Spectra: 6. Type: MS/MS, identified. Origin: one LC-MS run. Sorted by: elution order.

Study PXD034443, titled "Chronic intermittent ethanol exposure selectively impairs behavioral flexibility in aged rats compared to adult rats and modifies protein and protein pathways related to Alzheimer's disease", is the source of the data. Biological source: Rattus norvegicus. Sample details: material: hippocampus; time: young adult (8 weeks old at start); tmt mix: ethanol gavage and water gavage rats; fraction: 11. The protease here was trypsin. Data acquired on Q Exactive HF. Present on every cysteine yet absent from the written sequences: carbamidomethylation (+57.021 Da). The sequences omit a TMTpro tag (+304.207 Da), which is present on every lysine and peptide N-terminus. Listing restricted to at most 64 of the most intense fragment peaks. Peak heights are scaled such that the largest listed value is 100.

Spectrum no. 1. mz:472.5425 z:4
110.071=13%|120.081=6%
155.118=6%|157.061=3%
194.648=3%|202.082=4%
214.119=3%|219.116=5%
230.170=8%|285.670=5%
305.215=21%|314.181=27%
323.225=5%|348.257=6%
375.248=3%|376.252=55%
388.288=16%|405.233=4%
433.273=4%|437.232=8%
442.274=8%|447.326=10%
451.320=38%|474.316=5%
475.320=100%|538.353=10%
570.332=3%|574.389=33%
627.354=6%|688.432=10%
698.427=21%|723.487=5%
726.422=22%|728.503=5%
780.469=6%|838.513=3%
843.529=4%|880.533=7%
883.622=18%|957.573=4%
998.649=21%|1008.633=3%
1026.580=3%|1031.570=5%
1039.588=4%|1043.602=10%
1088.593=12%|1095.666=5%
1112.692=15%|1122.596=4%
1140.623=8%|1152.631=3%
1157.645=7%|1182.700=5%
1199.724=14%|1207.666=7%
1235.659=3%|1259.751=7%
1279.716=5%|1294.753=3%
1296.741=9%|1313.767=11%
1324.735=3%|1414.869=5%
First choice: AVVNSNDKK
Estimated confidence: firm, 99%
Theoretical neutral mass: 1886.1407 Da; Neutral mass: 1886.141 Da
Interpreted peaks:
110.071=13% [?]|120.081=6% [?]
155.118=6% [?]|157.061=3% [?]
194.648=3% [?]|202.082=4% [int NS]
214.119=3% [int VN]|219.116=5% [?]
230.170=8% [?]|285.670=5% [?]
305.215=21% [whole tag]|314.181=27% [?]
323.225=5% [?]|348.257=6% [a1+]
375.248=3% [?]|376.252=55% [b1+]
388.288=16% [?]|405.233=4% [?]
433.273=4% [?]|437.232=8% [?]
442.274=8% [?]|447.326=10% [a2+]
451.320=38% [y1+]|474.316=5% [?]
475.320=100% [b2+]|538.353=10% [?]
570.332=3% [?]|574.389=33% [b3+]
627.354=6% [?]|688.432=10% [b4+]
698.427=21% [?]|723.487=5% [?]
726.422=22% [?]|728.503=5% [?]
780.469=6% [?]|838.513=3% [?]
843.529=4% [?]|880.533=7% [?]
883.622=18% [y2+]|957.573=4% [?]
998.649=21% [y3+]|1008.633=3% [?]
1026.580=3% [?]|1031.570=5% [?]
1039.588=4% [?]|1043.602=10% [?]
1088.593=12% [?]|1095.666=5% [y4-NH3+]
1112.692=15% [y4+]|1122.596=4% [?]
1140.623=8% [?]|1152.631=3% [?]
1157.645=7% [?]|1182.700=5% [y5-NH3+]
1199.724=14% [y5+]|1207.666=7% [?]
1235.659=3% [?]|1259.751=7% [?]
1279.716=5% [?]|1294.753=3% [?]
1296.741=9% [y6-NH3+]|1313.767=11% [y6+]
1324.735=3% [?]|1414.869=5% [?]

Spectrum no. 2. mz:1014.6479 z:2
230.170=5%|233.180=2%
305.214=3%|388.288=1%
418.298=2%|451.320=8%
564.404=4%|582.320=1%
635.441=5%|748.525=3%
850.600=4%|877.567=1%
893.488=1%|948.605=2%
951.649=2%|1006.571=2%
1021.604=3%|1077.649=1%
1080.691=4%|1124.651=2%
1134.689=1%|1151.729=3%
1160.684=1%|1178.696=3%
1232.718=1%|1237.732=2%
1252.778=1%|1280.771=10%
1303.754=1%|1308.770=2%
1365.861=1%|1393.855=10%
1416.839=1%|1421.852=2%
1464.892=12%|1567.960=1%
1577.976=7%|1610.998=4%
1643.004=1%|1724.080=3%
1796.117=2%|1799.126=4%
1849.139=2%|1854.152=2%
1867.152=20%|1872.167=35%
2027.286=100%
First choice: LKTEAEIALK
Estimated confidence: firm, 99%
Theoretical neutral mass: 2027.2812 Da; From protein: Plectin (Plec, P30427); Residues: 1988-1997; Neutral mass: 2027.281 Da
Interpreted peaks:
230.170=5% [?]|233.180=2% [?]
305.214=3% [whole tag]|388.288=1% [?]
418.298=2% [b1+]|451.320=8% [y1+]
564.404=4% [y2+]|582.320=1% [?]
635.441=5% [y3+]|748.525=3% [y4+]
850.600=4% [b2+]|877.567=1% [y5+]
893.488=1% [?]|948.605=2% [y6+]
951.649=2% [b3+]|1006.571=2% [?]
1021.604=3% [?]|1077.649=1% [y7+]
1080.691=4% [b4+]|1124.651=2% [?]
1134.689=1% [?]|1151.729=3% [b5+]
1160.684=1% [y8-H2O+]|1178.696=3% [y8+]
1232.718=1% [?]|1237.732=2% [?]
1252.778=1% [a6+]|1280.771=10% [b6+]
1303.754=1% [?]|1308.770=2% [?]
1365.861=1% [a7+]|1393.855=10% [b7+]
1416.839=1% [?]|1421.852=2% [?]
1464.892=12% [b8+]|1567.960=1% [?]
1577.976=7% [b9+]|1610.998=4% [y9+]
1643.004=1% [?]|1724.080=3% [?]
1796.117=2% [?]|1799.126=4% [?]
1849.139=2% [?]|1854.152=2% [?]
1867.152=20% [?]|1872.167=35% [?]
2027.286=100% [?]

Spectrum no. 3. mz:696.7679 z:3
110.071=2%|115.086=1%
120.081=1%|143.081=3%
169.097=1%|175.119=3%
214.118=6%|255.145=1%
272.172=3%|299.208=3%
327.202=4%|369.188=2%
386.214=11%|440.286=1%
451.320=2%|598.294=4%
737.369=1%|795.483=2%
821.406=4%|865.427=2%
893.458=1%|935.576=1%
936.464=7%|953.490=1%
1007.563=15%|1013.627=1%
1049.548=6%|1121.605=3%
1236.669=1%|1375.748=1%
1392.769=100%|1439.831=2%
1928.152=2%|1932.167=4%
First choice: EKFPSIEVVK
Estimated confidence: good, 90%
Theoretical neutral mass: 2087.2812 Da; Neutral mass: 2087.282 Da
Interpreted peaks:
110.071=2% [?]|115.086=1% [?]
120.081=1% [immonium F]|143.081=3% [?]
169.097=1% [?]|175.119=3% [?]
214.118=6% [?]|255.145=1% [?]
272.172=3% [?]|299.208=3% [?]
327.202=4% [?]|369.188=2% [?]
386.214=11% [?]|440.286=1% [?]
451.320=2% [y1+]|598.294=4% [?]
737.369=1% [?]|795.483=2% [?]
821.406=4% [?]|865.427=2% [?]
893.458=1% [?]|935.576=1% [?]
936.464=7% [?]|953.490=1% [?]
1007.563=15% [?]|1013.627=1% [b3+]
1049.548=6% [?]|1121.605=3% [?]
1236.669=1% [?]|1375.748=1% [?]
1392.769=100% [?]|1439.831=2% [b7+]
1928.152=2% [?]|1932.167=4% [?]

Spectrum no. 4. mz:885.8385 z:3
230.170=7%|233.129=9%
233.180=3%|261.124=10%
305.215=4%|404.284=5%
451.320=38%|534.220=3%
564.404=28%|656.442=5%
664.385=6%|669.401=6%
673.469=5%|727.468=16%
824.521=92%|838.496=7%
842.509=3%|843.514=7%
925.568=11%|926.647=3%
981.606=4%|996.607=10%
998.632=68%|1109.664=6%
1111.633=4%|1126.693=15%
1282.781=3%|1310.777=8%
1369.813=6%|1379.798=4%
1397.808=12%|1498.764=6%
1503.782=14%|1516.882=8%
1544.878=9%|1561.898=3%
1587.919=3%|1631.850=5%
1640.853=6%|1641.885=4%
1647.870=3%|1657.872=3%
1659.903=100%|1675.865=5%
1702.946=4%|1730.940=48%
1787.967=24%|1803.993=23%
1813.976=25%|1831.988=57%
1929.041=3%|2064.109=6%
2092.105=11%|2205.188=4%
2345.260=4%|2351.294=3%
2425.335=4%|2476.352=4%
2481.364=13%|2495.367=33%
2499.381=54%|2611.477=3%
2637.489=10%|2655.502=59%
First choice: VIRPLDQPSSFDATPYIK
Estimated confidence: firm, 99%
Theoretical neutral mass: 2654.4929 Da; From protein: Cullin-associated NEDD8-dissociated protein 1 (Cand1, P97536); Residues: 549-566; Neutral mass: 2654.494 Da
Interpreted peaks:
230.170=7% [?]|233.129=9% [int PY-CO]
233.180=3% [?]|261.124=10% [int PY]
305.215=4% [whole tag]|404.284=5% [b1+]
451.320=38% [y1+]|534.220=3% [int PSSFD]
564.404=28% [y2+]|656.442=5% [b3-NH3+]
664.385=6% [?]|669.401=6% [?]
673.469=5% [b3+]|727.468=16% [y3+]
824.521=92% [y4+]|838.496=7% [?]
842.509=3% [?]|843.514=7% [?]
925.568=11% [y5+]|926.647=3% [?]
981.606=4% [b6-NH3+]|996.607=10% [y6+]
998.632=68% [b6+]|1109.664=6% [b7-NH3+]
1111.633=4% [y7+]|1126.693=15% [b7+]
1282.781=3% [a9+]|1310.777=8% [b9+]
1369.813=6% [a10+]|1379.798=4% [b10-H2O+]
1397.808=12% [b10+]|1498.764=6% [?]
1503.782=14% [?]|1516.882=8% [a11+]
1544.878=9% [b11+]|1561.898=3% [?]
1587.919=3% [?]|1631.850=5% [?]
1640.853=6% [y12-NH3+]|1641.885=4% [b12-H2O+]
1647.870=3% [?]|1657.872=3% [y12+]
1659.903=100% [b12+]|1675.865=5% [?]
1702.946=4% [a13+]|1730.940=48% [b13+]
1787.967=24% [?]|1803.993=23% [a14+]
1813.976=25% [b14-H2O+]|1831.988=57% [b14+]
1929.041=3% [b15+]|2064.109=6% [a16+]
2092.105=11% [b16+]|2205.188=4% [b17+]
2345.260=4% [?]|2351.294=3% [?]
2425.335=4% [?]|2476.352=4% [?]
2481.364=13% [?]|2495.367=33% [?]
2499.381=54% [?]|2611.477=3% [?]
2637.489=10% [?]|2655.502=59% [prec+]

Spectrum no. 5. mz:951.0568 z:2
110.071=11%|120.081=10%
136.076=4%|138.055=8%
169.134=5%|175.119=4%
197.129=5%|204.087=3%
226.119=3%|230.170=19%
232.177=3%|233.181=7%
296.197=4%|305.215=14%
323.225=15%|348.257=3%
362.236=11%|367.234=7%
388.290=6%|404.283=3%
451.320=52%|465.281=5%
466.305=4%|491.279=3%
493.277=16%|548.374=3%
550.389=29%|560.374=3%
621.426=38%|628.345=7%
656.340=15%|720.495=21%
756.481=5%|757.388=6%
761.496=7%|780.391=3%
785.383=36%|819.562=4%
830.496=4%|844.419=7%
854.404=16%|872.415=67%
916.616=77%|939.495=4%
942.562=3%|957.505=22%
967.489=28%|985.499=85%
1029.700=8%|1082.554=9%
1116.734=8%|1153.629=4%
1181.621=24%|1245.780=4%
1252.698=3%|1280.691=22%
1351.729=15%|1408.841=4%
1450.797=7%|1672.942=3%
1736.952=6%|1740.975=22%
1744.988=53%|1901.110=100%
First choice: GMYESLPVVAVK
Estimated confidence: firm, 99%
Theoretical neutral mass: 1900.0989 Da; Neutral mass: 1900.099 Da
Interpreted peaks:
110.071=11% [?]|120.081=10% [?]
136.076=4% [immonium Y]|138.055=8% [?]
169.134=5% [int PV-CO]|175.119=4% [?]
197.129=5% [int PV]|204.087=3% [?]
226.119=3% [?]|230.170=19% [?]
232.177=3% [?]|233.181=7% [?]
296.197=4% [int PVV]|305.215=14% [whole tag]
323.225=15% [?]|348.257=3% [?]
362.236=11% [b1+]|367.234=7% [int PVVA]
388.290=6% [?]|404.283=3% [?]
451.320=52% [y1+]|465.281=5% [a2+]
466.305=4% [int PVVAV]|491.279=3% [?]
493.277=16% [b2+]|548.374=3% [?]
550.389=29% [y2+]|560.374=3% [?]
621.426=38% [y3+]|628.345=7% [a3+]
656.340=15% [b3+]|720.495=21% [y4+]
756.481=5% [?]|757.388=6% [a4+]
761.496=7% [?]|780.391=3% [?]
785.383=36% [b4+]|819.562=4% [y5+]
830.496=4% [?]|844.419=7% [a5+]
854.404=16% [b5-H2O+]|872.415=67% [b5+]
916.616=77% [y6+]|939.495=4% [?]
942.562=3% [?]|957.505=22% [a6+]
967.489=28% [b6-H2O+]|985.499=85% [b6+]
1029.700=8% [y7+]|1082.554=9% [b7+]
1116.734=8% [y8+]|1153.629=4% [a8+]
1181.621=24% [b8+]|1245.780=4% [y9+]
1252.698=3% [a9+]|1280.691=22% [b9+]
1351.729=15% [b10+]|1408.841=4% [y10+]
1450.797=7% [b11+]|1672.942=3% [?]
1736.952=6% [?]|1740.975=22% [?]
1744.988=53% [?]|1901.110=100% [prec+]

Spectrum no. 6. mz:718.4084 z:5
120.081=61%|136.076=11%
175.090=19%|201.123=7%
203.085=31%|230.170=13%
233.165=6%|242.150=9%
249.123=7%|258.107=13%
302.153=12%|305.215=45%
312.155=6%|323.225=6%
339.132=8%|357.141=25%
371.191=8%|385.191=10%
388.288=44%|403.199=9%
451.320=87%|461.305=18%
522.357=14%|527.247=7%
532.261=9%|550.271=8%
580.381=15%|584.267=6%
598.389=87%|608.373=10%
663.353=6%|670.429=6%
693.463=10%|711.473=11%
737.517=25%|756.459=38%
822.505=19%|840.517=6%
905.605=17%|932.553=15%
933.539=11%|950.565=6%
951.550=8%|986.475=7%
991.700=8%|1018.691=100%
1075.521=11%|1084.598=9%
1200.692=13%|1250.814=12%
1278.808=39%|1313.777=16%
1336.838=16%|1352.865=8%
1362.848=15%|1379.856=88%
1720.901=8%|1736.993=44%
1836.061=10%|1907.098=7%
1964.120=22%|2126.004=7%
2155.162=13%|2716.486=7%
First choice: KPALPYTPGSDVAGIIESVGDGVSAFK
Estimated confidence: good, 90%
Theoretical neutral mass: 3587.0068 Da; From protein: Quinone oxidoreductase (Cryz, Q6AYT0); Residues: 62-88; Neutral mass: 3587.006 Da
Interpreted peaks:
120.081=61% [immonium F]|136.076=11% [immonium Y]
175.090=19% [?]|201.123=7% [?]
203.085=31% [?]|230.170=13% [?]
233.165=6% [?]|242.150=9% [int AGI]
249.123=7% [?]|258.107=13% [?]
302.153=12% [?]|305.215=45% [whole tag]
312.155=6% [?]|323.225=6% [?]
339.132=8% [?]|357.141=25% [int PGSD]
371.191=8% [?]|385.191=10% [?]
388.288=44% [?]|403.199=9% [?]
451.320=87% [y1+]|461.305=18% [?]
522.357=14% [?]|527.247=7% [int PGSDVA]
532.261=9% [?]|550.271=8% [?]
580.381=15% [y2-H2O+]|584.267=6% [?]
598.389=87% [y2+]|608.373=10% [?]
663.353=6% [?]|670.429=6% [?]
693.463=10% [?]|711.473=11% [?]
737.517=25% [b1+]|756.459=38% [y4+]
822.505=19% [?]|840.517=6% [?]
905.605=17% [b3+]|932.553=15% [?]
933.539=11% [?]|950.565=6% [?]
951.550=8% [?]|986.475=7% [?]
991.700=8% [?]|1018.691=100% [b4+]
1075.521=11% [?]|1084.598=9% [y8+]
1200.692=13% [?]|1250.814=12% [a6+]
1278.808=39% [b6+]|1313.777=16% [?]
1336.838=16% [?]|1352.865=8% [?]
1362.848=15% [?]|1379.856=88% [b7+]
1720.901=8% [?]|1736.993=44% [?]
1836.061=10% [?]|1907.098=7% [?]
1964.120=22% [?]|2126.004=7% [?]
2155.162=13% [?]|2716.486=7% [b22-NH3+]